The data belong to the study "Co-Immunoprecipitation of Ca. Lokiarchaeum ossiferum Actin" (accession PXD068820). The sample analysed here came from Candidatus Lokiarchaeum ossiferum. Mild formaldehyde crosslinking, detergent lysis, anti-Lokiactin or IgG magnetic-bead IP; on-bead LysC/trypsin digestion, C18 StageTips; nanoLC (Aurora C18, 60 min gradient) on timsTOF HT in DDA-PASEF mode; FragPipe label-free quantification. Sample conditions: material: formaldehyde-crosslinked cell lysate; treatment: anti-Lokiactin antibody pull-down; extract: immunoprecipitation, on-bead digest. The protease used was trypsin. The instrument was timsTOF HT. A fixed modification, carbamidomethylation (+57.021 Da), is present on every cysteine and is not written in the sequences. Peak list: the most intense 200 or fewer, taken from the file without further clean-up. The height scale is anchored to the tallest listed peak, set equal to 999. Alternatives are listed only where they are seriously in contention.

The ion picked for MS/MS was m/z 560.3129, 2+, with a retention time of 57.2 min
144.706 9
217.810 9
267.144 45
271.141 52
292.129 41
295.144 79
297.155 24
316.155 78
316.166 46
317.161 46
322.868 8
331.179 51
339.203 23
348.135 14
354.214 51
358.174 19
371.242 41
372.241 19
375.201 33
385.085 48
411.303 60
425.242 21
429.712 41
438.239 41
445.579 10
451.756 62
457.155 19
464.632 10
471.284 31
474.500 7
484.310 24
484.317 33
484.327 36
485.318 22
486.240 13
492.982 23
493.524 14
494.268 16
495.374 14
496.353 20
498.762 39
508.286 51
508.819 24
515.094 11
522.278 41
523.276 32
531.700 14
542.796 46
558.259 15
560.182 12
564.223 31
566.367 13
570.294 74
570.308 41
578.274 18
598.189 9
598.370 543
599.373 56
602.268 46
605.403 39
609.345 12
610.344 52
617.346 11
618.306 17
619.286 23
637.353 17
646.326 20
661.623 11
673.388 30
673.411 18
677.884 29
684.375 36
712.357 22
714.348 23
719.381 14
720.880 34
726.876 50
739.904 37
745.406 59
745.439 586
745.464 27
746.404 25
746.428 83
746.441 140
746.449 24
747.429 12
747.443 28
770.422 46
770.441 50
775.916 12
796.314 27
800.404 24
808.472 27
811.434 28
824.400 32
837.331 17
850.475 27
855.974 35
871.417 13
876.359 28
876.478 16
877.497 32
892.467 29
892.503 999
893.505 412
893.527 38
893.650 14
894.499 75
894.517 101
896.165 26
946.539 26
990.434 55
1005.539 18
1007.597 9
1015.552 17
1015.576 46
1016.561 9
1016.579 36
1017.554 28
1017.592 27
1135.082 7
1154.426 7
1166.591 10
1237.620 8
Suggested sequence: NLFFNLPVR
How sure: 0.90
Could also be: none close
Calculated mass: 1118.6237 Da | Precursor mass error: -11.1 ppm | Explained intensity: 48% | Measured neutral mass: 1118.611 Da
Annotated peaks:
int FF	295.144
y3-NH3	354.214
b3-NH3	358.174
y3	371.242
y3 13C	372.241
b3	375.201
y7-NH3^2	438.239
y4	484.327
b4	522.278
y5	598.370
y5 13C	599.373
b5-H2O	618.306
b5-NH3	619.286
y6	745.439
y7	892.503
y7 13C	893.505